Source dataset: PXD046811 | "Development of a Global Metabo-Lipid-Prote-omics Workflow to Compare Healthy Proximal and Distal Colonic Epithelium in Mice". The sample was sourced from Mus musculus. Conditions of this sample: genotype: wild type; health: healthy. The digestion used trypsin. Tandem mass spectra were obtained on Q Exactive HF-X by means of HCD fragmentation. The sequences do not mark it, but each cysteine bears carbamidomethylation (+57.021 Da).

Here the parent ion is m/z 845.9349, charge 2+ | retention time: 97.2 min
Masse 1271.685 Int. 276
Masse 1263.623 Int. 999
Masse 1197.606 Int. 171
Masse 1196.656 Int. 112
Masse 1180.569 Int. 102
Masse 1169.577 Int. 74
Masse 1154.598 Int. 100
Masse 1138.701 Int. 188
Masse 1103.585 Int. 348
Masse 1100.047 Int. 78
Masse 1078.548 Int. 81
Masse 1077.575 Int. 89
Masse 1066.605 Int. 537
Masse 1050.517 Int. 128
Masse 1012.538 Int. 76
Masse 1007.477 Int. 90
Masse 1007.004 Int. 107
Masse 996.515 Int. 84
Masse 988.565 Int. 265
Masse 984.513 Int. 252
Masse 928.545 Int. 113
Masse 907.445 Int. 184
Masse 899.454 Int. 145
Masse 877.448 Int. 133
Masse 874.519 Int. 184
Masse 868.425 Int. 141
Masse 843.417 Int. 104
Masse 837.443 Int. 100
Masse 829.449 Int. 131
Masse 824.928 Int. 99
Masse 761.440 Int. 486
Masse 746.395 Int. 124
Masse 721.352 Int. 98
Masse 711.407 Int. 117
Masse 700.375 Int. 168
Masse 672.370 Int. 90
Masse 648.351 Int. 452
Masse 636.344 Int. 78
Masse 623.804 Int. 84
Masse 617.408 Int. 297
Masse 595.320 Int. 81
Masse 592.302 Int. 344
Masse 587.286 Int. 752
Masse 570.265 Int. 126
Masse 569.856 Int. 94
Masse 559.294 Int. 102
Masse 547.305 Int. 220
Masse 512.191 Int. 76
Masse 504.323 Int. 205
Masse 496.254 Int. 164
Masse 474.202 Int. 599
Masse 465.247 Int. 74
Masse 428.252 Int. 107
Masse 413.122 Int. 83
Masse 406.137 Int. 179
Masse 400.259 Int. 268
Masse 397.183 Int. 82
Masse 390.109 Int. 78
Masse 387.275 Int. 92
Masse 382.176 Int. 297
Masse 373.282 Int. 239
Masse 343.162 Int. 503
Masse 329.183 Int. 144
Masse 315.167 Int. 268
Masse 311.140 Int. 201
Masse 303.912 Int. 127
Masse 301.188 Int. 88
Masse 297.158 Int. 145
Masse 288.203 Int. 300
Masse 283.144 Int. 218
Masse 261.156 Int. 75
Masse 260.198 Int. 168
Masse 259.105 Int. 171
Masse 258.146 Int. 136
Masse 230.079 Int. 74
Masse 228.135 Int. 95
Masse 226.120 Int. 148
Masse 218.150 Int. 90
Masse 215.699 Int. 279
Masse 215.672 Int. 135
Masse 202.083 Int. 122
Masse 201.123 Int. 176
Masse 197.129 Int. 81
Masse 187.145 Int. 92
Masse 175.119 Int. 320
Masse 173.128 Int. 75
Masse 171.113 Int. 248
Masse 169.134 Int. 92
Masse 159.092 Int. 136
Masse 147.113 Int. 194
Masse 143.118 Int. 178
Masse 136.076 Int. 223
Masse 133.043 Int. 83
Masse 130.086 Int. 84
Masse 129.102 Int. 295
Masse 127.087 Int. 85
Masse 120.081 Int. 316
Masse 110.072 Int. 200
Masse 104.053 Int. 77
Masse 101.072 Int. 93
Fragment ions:
- 1263.623: y10
- 343.162: int. DNL
- 761.440: y6
- 648.351: y5
- 1103.585: y9
- 175.119: y1
- 288.203: y2
- 315.167: b4
- 400.259: a5
- 988.565: y8
- 171.113: b2
- 547.305: y4
- 874.519: y7
- 143.118: a2
- 297.158: b4-18
- 329.183: int. ASGI
- 258.146: b3
- 428.252: b5
- 387.275: y3
- 623.804: y10-17^2
- 133.043: immonium C(cam)
- 390.109: int. CDN
First choice: VASGICDNLLTCVIR
Match confidence: 99%
Modifications: only the fixed ones
Precursor mass error: +0.6 ppm
Backbone bonds with an ion: 13 of 14
Protein match: Phosphopantothenoylcysteine decarboxylase (Ppcdc, Q8BZB2)
Residues: 111-125
Taxon: Mus musculus